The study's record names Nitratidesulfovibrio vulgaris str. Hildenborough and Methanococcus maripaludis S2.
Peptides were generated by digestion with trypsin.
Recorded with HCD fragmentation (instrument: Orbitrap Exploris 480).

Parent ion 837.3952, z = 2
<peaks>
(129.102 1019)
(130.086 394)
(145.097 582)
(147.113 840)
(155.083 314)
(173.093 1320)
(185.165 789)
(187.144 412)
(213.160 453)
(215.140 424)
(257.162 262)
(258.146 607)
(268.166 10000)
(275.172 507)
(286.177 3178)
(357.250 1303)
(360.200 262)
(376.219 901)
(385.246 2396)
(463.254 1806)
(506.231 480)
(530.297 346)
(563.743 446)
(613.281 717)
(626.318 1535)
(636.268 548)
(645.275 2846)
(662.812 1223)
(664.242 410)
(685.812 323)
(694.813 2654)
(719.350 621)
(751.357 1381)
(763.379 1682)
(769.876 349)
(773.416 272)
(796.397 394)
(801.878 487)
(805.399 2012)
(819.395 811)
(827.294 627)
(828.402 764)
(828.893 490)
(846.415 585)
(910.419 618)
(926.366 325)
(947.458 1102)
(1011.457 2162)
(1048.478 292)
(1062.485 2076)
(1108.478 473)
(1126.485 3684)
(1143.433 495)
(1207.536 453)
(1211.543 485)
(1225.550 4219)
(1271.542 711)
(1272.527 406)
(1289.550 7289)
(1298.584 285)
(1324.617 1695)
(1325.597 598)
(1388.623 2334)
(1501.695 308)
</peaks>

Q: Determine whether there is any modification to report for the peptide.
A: Yes, it is modified: oxidation on M8.

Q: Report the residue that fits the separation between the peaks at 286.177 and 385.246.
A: Subtraction gives 99.069, which matches the residue mass of valine (V) (99.068).

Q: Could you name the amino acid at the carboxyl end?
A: Residue: lysine (K).

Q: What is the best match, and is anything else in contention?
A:
- ATIVYDTM[Oxidation]HYSTQK: 0.99

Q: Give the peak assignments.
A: y1-H2O+ 129.102, y1-NH3+ 130.086, a2+ 145.097, y1+ 147.113, b2-H2O+ 155.083, b2+ 173.093, internal IV-CO 185.165, internal TI-CO 187.144, internal IV 213.160, internal TI 215.140, y2-H2O+ 257.162, y2-NH3+ 258.146, b3-H2O+ 268.166, y2+ 275.172, b3+ 286.177, a4+ 357.250, y3+ 376.219, b4+ 385.246, y4+ 463.254, y8++ 506.231, b5-H2O+ 530.297, y9++ 563.743, y10-CH4SO++ 613.281, y5+ 626.318, y10-H2O++ 636.268, y10++ 645.275, y11-CH4SO++ 662.812, y11-H2O++ 685.812, y11++ 694.813, y12++ 751.357, y6+ 763.379, y13-CH4SO++ 769.876, y13++ 801.878, precursor-CH4SO++ 805.399, precursor-NH3++ 828.893, y7-CH4SO+ 846.415, y7+ 910.419, y8-CH4SO+ 947.458, y8+ 1011.457, b9+ 1048.478, y9-CH4SO+ 1062.485, y9-H2O+ 1108.478, y9+ 1126.485, b10+ 1211.543, y10-CH4SO+ 1225.550, y10-H2O+ 1271.542, y10-NH3+ 1272.527, y10+ 1289.550, b11+ 1298.584, y11-CH4SO+ 1324.617, y11+ 1388.623, y12+ 1501.695

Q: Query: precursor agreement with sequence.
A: m/z (calc) = 837.3956; error = -0.5 ppm.